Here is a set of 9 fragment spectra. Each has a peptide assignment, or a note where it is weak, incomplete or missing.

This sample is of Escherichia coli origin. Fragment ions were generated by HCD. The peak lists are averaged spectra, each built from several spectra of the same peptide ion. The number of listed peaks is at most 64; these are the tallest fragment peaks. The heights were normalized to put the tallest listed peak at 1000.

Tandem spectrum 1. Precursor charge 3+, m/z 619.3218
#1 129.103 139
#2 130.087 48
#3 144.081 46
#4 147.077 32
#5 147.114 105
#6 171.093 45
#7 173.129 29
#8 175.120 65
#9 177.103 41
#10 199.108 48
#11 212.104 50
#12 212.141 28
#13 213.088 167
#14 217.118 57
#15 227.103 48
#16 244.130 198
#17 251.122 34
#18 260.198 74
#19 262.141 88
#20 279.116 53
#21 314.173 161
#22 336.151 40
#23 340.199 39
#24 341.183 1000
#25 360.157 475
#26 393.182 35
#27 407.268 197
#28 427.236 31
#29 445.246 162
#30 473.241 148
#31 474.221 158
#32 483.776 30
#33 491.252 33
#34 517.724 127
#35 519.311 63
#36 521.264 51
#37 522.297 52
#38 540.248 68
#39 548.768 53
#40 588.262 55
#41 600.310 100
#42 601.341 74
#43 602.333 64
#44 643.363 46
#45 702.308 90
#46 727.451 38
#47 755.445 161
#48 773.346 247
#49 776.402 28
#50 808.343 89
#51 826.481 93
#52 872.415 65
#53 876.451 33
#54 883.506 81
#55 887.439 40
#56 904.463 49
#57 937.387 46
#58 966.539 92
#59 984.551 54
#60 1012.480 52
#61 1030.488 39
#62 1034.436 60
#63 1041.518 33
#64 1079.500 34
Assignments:
147.114	y1
262.141	y2
474.221	y4
588.262	y5
702.308	y6
773.346	y7
872.415	y8
1030.488	y10
755.445	b7
826.481	b8
883.506	b9
984.551	b10
129.103	y1-H2O
130.087	y1-NH3
244.130	y2-H2O
1012.480	y10-H2O
966.539	b10-H2O
483.776	b10-H2O++
727.451	a7
314.173	int EAL
Suggested sequence: ALRTEALAGTVANNPDDK
Confidence: 0.99
Modifications: none
Theoretical neutral mass: 1854.9436 Da
Share of listed intensity explained: 33%
Residues the ladder does not order: A1-L7, P15-D16

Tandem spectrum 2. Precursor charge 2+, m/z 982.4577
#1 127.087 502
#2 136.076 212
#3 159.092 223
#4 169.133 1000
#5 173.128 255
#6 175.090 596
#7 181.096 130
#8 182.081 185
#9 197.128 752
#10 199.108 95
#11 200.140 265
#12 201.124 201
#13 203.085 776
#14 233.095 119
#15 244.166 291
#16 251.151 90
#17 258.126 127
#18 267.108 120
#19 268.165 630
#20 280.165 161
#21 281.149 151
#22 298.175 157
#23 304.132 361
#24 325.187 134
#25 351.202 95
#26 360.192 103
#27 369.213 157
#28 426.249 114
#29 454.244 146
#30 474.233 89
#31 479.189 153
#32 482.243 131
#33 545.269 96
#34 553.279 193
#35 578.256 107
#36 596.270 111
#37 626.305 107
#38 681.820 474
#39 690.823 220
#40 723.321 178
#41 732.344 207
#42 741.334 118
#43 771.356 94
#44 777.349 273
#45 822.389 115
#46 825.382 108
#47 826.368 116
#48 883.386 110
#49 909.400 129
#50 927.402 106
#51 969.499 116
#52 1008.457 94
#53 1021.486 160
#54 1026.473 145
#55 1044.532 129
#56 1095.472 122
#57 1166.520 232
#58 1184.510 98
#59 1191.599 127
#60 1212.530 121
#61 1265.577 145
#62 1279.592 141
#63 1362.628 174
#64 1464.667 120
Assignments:
182.081	y1
281.149	y2
777.349	y6
1021.486	y8
1464.667	y11
203.085	b2
304.132	b3
482.243	b5-H2O
553.279	b6-H2O
175.090	a2
268.165	int PVA
280.165	int TPV-H2O
298.175	int TPV
369.213	int TPVA
454.244	int PVAW
771.356	int PVAWWM
136.076	imm(Y)
159.092	imm(W)
Suggested sequence: AMTPVAWWMLHEETVY
Confidence: 0.90
Modifications: none
Theoretical neutral mass: 1962.9008 Da
Share of listed intensity explained: 36%
Residues the ladder does not order: A1-M2, P4-V5, A6-W8, M9-L10, H11-T14

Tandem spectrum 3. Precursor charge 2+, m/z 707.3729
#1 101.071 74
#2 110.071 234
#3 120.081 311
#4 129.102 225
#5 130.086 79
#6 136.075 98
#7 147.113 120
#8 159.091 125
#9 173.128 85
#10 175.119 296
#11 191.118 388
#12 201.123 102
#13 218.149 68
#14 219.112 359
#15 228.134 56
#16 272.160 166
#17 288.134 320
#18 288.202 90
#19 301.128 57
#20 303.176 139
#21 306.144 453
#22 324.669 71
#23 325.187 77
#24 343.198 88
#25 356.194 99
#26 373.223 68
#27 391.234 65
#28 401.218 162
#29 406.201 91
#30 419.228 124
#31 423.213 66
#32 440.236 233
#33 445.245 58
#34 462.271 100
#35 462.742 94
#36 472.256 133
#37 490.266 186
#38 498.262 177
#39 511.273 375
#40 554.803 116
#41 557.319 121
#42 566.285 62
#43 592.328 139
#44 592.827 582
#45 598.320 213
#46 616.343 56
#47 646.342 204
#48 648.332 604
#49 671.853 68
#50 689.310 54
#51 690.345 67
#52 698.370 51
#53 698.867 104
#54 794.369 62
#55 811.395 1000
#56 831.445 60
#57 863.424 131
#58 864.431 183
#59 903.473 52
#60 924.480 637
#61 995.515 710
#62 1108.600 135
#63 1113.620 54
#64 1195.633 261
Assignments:
175.119	y1
303.176	y2
440.236	y3
511.273	y4
648.332	y5
811.395	y6
406.201	y6++
924.480	y7
462.742	y7++
995.515	y8
498.262	y8++
1108.600	y9
554.803	y9++
1195.633	y10
598.320	y10++
671.853	y11++
219.112	b2
306.144	b3
419.228	b4
490.266	b5
903.473	b8
423.213	y3-NH3
794.369	y6-NH3
288.134	b3-H2O
401.218	b4-H2O
472.256	b5-H2O
191.118	a2
391.234	a4
462.271	a5
698.370	precursor-H2O++
173.128	int SL-CO
201.123	int SL
272.160	int SLA
301.128	int YH
101.071	imm(Q)
110.071	imm(H)
120.081	imm(F)
136.075	imm(Y)
Suggested sequence: AFSLAIYHAHQR
Confidence: 0.99
Modifications: none
Theoretical neutral mass: 1412.7313 Da
Share of listed intensity explained: 74%
Residues the ladder does not order: none

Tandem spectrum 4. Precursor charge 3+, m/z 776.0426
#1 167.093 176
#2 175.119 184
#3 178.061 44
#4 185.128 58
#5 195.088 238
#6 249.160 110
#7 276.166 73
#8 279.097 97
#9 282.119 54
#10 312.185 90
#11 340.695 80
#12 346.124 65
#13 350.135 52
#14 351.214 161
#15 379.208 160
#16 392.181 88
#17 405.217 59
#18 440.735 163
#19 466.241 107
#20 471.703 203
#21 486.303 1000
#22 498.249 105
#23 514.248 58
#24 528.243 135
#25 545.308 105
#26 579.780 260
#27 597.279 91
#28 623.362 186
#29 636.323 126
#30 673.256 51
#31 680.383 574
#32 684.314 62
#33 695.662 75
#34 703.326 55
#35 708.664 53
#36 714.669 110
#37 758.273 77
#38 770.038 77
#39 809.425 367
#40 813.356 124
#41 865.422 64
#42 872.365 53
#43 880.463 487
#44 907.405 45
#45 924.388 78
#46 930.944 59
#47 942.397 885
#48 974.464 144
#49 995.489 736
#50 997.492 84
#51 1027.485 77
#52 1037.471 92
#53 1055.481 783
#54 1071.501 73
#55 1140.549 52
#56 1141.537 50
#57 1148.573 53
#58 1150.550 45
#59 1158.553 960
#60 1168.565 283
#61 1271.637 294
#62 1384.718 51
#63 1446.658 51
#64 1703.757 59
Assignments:
175.119	y1
276.166	y2
486.303	y4
623.362	y5
312.185	y5++
680.383	y6
340.695	y6++
809.425	y7
405.217	y7++
880.463	y8
440.735	y8++
995.489	y9
498.249	y9++
1158.553	y10
579.780	y10++
1271.637	y11
636.323	y11++
1384.718	y12
865.422	y15++
930.944	y16++
974.464	y17++
695.662	y18+++
1071.501	y19++
714.669	y19+++
185.128	b2
379.208	b4
466.241	b5
597.279	b6
684.314	b7
813.356	b8
942.397	b9
471.703	b9++
1055.481	b10
528.243	b10++
1168.565	b11
1446.658	b13
1703.757	b16
1140.549	y10-H2O
924.388	b9-H2O
1037.471	b10-H2O
1150.550	b11-H2O
351.214	a4
1027.485	a10
770.038	precursor-H2O+++
167.093	int GH-CO
195.088	int GH
279.097	int YD
282.119	int GHS
346.124	int SEE
350.135	int YDA
392.181	int IYD
1141.537	y10-H2O isotope
Suggested sequence: AIGHSMSEEIIYDAEGHPLTR
Confidence: 0.99
Modifications: none
Theoretical neutral mass: 2325.1059 Da
Share of listed intensity explained: 93%
Residues the ladder does not order: A1-I2, P18-L19

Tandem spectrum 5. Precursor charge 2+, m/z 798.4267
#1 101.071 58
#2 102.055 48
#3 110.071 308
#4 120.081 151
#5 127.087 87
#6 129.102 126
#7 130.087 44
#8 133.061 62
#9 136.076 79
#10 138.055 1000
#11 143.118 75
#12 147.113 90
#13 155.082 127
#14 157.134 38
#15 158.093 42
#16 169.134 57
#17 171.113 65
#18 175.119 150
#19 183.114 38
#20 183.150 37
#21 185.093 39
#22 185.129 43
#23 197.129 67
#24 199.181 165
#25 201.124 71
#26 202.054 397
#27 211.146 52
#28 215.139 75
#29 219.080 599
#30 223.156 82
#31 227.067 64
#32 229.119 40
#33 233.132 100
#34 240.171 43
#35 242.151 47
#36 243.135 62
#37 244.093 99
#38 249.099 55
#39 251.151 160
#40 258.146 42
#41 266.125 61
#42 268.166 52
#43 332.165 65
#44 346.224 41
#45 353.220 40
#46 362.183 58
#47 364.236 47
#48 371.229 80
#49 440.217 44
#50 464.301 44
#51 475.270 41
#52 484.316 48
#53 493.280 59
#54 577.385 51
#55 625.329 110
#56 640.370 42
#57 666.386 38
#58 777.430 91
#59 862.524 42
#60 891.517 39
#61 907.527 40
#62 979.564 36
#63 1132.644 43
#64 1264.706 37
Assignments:
133.061	y1
625.329	y5
979.564	y8
1264.706	y11
219.080	b2
332.165	b3
244.093	y2-H2O
1132.644	y10-NH3
155.082	b2-CH4SO
268.166	b3-CH4SO
440.217	b5-CH4SO
666.386	b7-CH4SO
907.527	b9-CH4SO
364.236	int HLL
493.280	int HLLE
101.071	imm(Q)
102.055	imm(E)
110.071	imm(H)
Suggested sequence: AM(ox)LN(deam)GILLQHLLEN
Confidence: 0.90
Modifications: oxidation on M2 and deamidation on N4
Theoretical neutral mass: 1594.8389 Da
Share of listed intensity explained: 30%
Residues the ladder does not order: A1-M2, N4-I6, L7-Q9, H10-E13

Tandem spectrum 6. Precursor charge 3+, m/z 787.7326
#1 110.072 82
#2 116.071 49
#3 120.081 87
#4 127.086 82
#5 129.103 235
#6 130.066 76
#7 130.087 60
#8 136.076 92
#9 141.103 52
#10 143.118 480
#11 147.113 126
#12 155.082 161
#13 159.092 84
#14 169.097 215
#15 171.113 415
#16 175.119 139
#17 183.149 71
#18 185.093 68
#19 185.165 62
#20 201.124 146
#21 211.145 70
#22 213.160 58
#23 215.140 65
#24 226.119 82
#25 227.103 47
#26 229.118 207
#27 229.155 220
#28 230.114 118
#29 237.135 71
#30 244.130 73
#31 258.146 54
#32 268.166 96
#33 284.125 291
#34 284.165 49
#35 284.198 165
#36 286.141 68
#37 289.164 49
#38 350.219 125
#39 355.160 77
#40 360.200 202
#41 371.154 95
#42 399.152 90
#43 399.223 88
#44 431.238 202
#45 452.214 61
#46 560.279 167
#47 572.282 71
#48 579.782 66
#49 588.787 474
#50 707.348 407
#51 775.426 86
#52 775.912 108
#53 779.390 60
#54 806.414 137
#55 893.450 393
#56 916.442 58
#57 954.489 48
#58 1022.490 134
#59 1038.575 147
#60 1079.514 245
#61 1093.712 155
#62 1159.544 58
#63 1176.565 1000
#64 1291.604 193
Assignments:
175.119	y1
360.200	y3
572.282	y5
1038.575	y9
775.426	y14++
954.489	y17++
284.125	b3
355.160	b4
159.092	imm(W)
Suggested sequence: ADPAVWGDPSVLDPQKLPDGQR
Confidence: 0.90
Modifications: none
Theoretical neutral mass: 2360.1761 Da
Share of listed intensity explained: 12%
Residues the ladder does not order: A1-P3, W6-D8, P9-D13, P14-L17, P18-D19, G20-Q21

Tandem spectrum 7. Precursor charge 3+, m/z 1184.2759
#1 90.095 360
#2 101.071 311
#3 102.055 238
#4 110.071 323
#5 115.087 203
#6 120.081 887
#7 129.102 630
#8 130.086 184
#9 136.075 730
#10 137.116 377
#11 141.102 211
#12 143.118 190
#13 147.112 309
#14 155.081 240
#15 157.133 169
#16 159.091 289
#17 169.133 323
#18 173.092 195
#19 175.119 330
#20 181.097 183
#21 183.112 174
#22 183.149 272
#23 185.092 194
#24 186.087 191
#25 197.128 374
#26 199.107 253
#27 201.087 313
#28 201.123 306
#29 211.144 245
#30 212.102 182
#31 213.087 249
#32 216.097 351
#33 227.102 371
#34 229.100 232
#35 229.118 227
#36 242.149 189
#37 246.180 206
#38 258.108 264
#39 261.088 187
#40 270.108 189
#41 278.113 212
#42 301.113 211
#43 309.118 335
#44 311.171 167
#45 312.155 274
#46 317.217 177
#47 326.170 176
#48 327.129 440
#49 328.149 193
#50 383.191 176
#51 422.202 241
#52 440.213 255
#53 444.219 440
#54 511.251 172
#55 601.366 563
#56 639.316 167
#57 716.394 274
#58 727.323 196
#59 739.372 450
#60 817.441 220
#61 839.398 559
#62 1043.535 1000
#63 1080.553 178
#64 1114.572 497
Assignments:
147.112	y1
246.180	y2
317.217	y3
601.366	y6
716.394	y7
817.441	y8
1043.535	y10
1114.572	y11
201.087	b2
258.108	b3
739.372	b8
1080.553	b11
129.102	y1-H2O
130.086	y1-NH3
639.316	b13-H2O++
173.092	a2
301.113	int N(deam)GQ
328.149	int PET
101.071	imm(Q)
102.055	imm(E)
Suggested sequence: AEGPAKGQPMLNTAIDAAEMILTLAPETN(deam)GQVAVK
Confidence: 0.90
Modifications: deamidation on N29
Theoretical neutral mass: 3549.8059 Da
Share of listed intensity explained: 34%
Residues the ladder does not order: A1-E2, P4-Q8, P9-L11, N12-L24, P26-E27, G30-V32

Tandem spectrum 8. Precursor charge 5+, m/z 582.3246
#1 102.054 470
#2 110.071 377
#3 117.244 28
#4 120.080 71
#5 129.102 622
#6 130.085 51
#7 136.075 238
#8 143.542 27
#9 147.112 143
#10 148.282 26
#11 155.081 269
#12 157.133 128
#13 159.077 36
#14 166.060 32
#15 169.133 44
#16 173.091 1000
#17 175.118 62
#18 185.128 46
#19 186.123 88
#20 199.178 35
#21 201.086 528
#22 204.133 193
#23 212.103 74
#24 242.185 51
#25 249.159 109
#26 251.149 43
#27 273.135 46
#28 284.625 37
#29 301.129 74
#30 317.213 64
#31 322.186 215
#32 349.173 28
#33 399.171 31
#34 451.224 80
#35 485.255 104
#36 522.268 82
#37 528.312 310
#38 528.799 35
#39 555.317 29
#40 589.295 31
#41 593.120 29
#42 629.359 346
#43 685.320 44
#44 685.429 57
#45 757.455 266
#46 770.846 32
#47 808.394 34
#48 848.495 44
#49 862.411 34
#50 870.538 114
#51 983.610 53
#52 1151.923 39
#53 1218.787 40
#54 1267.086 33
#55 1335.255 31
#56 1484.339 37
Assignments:
147.112	y1
204.133	y2
528.312	y5
629.359	y6
757.455	y7
870.538	y8
201.086	b2
522.268	b5
129.102	y1-H2O
130.085	y1-NH3
186.123	y2-H2O
173.091	a2
157.133	int AI-CO
185.128	int AI
212.103	int PN
242.185	int LK
251.149	int IH
273.135	int HY-CO
301.129	int HY
322.186	int AIH
451.224	int EAIH
485.255	int AIHY
102.054	imm(E)
110.071	imm(H)
136.075	imm(Y)
Suggested sequence: AEAIHYIGDLVQRTEVELLKTPNLGK
Confidence: 0.90
Modifications: none
Theoretical neutral mass: 2906.5866 Da
Share of listed intensity explained: 79%
Residues the ladder does not order: A1-E2, A3-H5, Y6-L18, P22-L24

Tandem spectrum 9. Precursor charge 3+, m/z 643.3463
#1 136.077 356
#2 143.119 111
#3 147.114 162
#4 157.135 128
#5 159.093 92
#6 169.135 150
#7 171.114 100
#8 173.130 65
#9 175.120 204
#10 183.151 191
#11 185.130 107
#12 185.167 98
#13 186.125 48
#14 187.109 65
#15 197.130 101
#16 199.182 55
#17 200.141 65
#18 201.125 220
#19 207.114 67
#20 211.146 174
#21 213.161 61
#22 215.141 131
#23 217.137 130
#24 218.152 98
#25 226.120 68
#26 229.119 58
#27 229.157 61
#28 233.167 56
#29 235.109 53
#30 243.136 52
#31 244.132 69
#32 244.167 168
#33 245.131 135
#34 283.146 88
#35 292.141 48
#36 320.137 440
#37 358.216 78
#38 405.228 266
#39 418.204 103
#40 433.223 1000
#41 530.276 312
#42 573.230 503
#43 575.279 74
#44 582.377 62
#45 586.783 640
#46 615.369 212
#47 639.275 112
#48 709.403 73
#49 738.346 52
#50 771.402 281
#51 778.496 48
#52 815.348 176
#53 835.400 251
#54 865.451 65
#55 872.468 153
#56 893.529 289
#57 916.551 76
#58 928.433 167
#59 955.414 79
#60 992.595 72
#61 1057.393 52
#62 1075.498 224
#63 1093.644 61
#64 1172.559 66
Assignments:
175.120	y1
639.275	y4
738.346	y5
835.400	y6
418.204	y6++
872.468	y14++
185.130	b2
582.377	b5
778.496	b7
893.529	b8
992.595	b9
1093.644	b10
575.279	y4-CH4SO
771.402	y6-CH4SO
157.135	a2
159.093	imm(W)
Suggested sequence: ALLRQPVDVTPVWM(ox)MR
Confidence: 0.60
Other possibilities: ALLRQPVDVTPVWMM(ox)R, probability 0.35
Localization is not certain.